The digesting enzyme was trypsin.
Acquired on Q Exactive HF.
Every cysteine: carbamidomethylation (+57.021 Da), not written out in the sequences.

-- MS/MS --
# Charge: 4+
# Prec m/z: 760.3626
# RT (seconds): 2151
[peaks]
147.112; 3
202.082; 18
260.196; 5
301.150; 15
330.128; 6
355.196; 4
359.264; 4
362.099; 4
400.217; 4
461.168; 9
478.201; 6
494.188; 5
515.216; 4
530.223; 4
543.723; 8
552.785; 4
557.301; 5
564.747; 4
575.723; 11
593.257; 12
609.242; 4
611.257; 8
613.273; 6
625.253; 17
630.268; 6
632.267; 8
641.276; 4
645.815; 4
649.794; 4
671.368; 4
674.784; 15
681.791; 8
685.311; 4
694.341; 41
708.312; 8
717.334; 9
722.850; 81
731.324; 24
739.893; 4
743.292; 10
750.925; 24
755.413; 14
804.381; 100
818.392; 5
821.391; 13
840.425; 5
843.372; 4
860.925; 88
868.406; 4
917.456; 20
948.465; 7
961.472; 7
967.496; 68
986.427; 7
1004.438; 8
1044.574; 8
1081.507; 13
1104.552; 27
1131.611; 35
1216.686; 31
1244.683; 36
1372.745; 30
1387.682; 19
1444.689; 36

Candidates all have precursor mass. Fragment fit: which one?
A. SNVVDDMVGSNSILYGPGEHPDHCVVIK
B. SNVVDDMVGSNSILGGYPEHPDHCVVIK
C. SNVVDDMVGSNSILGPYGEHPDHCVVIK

A, namely SNVVDDMVGSNSILYGPGEHPDHCVVIK. For the b and y ions, the match counts are 20 for A, 15 for B and 16 for C.

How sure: 99%
What each peak is: 147.112 y_1, 202.082 b_2, 260.196 y_2, 301.150 b_3, 330.128 VDD internal, 359.264 y_3, 362.099 DDM internal, 400.217 b_4, 461.168 VDDM internal, 552.785 y_9++, 609.242 PDHCV internal, 630.268 b_6, 645.815 y_11++, 694.341 y_12++, 708.312 PDHCVV internal, 722.850 y_13++, 743.292 b_7-H2O, 755.413 y_6, 804.381 y_14++, 860.925 y_15++, 917.456 y_16++, 967.496 y_8, 986.427 b_10-H2O, 1004.438 b_10, 1081.507 y_20-NH3++, 1104.552 y_9, 1387.682 y_12, 1444.689 y_13